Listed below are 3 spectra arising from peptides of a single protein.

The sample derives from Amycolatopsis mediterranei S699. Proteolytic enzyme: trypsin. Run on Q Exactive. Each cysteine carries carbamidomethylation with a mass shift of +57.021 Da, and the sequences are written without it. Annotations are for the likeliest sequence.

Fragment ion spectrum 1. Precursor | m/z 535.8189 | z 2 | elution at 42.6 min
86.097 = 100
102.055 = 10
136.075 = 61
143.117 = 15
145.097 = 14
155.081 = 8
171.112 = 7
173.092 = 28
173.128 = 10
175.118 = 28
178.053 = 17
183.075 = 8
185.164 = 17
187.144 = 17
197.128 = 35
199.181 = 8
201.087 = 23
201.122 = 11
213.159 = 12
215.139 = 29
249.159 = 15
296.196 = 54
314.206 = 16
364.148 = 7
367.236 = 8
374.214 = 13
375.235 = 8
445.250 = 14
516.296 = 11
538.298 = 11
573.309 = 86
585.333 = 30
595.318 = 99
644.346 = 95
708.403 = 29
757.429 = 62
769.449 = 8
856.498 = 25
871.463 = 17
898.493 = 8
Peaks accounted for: imm L/I at 86.097 | int. TV-CO at 173.128 | y1 at 175.118 | int. VL-CO at 185.164 | a2 at 187.144 | b2-H2O at 197.128 | int. TV at 201.122 | int. VL at 213.159 | b2 at 215.139 | b3-H2O at 296.196 | b3 at 314.206 | y4 at 374.214 | y5 at 445.250 | y7 at 573.309 | y8 at 644.346 | y9 at 757.429 | y10 at 856.498
Match: LTVLAGAAGAAR (99%)
Probably co-isolated: EAYIGYTVR (2+, m/z 536.28): b2 at 201.087 | b3 at 364.148 | y3 at 375.235 | y4 at 538.298 | y5 at 595.318 | y6 at 708.403 | y7 at 871.463

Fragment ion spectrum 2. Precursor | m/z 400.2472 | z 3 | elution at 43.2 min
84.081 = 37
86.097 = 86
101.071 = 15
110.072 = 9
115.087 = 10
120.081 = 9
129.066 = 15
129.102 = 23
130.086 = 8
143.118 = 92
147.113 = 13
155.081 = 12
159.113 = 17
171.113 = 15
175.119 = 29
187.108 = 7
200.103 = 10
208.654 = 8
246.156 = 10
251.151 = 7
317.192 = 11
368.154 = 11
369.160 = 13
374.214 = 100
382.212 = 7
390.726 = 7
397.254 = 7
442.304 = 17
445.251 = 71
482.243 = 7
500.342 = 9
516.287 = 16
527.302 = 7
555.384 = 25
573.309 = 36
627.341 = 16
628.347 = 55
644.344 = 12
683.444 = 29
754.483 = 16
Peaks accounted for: imm K-NH3 at 84.081 | imm L/I at 86.097 | int. AG-CO at 101.071 | int. AG at 129.066 | y1 at 175.119 | int. AGA at 200.103 | y2 at 246.156 | y3 at 317.192 | y4 at 374.214 | b4 at 442.304 | y5 at 445.251 | y6 at 516.287 | y12-NH3²⁺ at 527.302 | b5 at 555.384 | y7 at 573.309 | y8 at 644.344 | b7 at 683.444 | b8 at 754.483
Match: KLTVLAGAAGAAR (99%)

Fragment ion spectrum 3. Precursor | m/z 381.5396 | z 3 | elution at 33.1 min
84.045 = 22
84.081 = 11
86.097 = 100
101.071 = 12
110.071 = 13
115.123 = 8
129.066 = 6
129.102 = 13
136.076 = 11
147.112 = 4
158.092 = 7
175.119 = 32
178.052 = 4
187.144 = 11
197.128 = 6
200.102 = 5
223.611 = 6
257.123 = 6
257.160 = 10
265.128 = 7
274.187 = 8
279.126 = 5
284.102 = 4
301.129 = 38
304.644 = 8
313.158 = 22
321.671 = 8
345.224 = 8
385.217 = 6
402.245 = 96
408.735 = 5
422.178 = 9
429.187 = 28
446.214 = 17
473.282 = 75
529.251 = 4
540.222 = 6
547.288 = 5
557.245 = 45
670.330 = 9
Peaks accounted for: imm Q-NH3 at 84.045 | imm L/I at 86.097 | imm Q at 101.071 | imm H at 110.071 | int. AG at 129.066 | imm Y at 136.076 | y1-NH3 at 158.092 | y1 at 175.119 | int. AGA at 200.102 | int. QQ at 257.123 | y2-NH3 at 257.160 | y2 at 274.187 | b4²⁺ at 279.126 | b2 at 301.129 | y3 at 345.224 | y4-NH3 at 385.217 | y4 at 402.245 | b3 at 429.187 | y5 at 473.282 | a4 at 529.251 | b4-NH3 at 540.222 | b4 at 557.245 | b5 at 670.330
Match: YHQQIAGAVR (99%)

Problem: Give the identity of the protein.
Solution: MT0933-like antitoxin protein (RAM_15270, A0A9R0NVT5).

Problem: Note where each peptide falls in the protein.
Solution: KLTVLAGAAGAAR (3-15), LTVLAGAAGAAR (4-15), YHQQIAGAVR (44-53).

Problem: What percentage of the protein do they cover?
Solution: 23/71 residues (32%).